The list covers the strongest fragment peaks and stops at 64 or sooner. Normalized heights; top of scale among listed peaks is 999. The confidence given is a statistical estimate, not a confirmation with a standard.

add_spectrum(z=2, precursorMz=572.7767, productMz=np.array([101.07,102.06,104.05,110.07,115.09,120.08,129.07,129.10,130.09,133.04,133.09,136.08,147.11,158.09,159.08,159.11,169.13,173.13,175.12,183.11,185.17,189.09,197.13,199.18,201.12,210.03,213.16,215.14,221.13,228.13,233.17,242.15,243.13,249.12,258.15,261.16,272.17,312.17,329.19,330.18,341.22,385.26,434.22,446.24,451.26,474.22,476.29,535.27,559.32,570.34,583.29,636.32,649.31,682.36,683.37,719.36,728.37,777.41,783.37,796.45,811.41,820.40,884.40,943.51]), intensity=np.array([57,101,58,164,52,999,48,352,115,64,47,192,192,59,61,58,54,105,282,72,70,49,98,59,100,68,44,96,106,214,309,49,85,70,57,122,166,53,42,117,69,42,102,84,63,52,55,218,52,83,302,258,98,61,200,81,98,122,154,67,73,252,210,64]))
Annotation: {"y1 +R": 175.12, "y4 +TSL": 476.29, "y5++ +M[+15.9949]": 312.17, "y7 +TC[+57.0215]": 884.40, "b2 +LF": 261.16, "y1-NH3": 158.09, "y5-CH4SO": 559.32, "y6-CH4SO": 719.36, "y7-CH4SO": 820.40, "a2": 233.17, "imm(M)": 104.05, "imm(F)": 120.08, "imm(C(cam))": 133.04}
Assignment: LFTC[+57.0215]M[+15.9949]TSLR
Match confidence: 95%
PTMs: carbamidomethylation on C4 and oxidation on M5
Chemical formula: C48H81N13O15S2
Monoisotopic mass: 1143.5417 Da
Intensity explained: 33%
Bond coverage: 4 of 8
Taxon: Trypanosoma brucei
Observed mass: 1143.539 Da

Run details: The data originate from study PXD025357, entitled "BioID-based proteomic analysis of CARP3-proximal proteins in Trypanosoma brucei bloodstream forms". The sample under study is from Trypanosoma brucei. Sample conditions: material: cells; time: bloodstream form. Proteins were cut into peptides with trypsin. Instrument | Q Exactive. Where isotope peaks gave a fragment's charge, it was converted to its singly charged m/z.